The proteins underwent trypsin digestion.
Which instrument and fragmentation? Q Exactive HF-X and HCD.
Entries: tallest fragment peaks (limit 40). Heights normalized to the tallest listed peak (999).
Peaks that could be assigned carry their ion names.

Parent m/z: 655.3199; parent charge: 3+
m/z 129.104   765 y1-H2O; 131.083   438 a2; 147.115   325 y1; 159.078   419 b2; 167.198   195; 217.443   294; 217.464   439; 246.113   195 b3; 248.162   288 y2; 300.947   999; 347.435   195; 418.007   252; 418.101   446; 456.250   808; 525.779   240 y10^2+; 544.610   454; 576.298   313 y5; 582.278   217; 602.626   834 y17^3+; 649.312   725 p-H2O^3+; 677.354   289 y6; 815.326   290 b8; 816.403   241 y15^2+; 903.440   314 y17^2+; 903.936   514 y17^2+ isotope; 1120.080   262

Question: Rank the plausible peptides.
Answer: {"SASSHDTEVSGTKTEQATK": "99%"}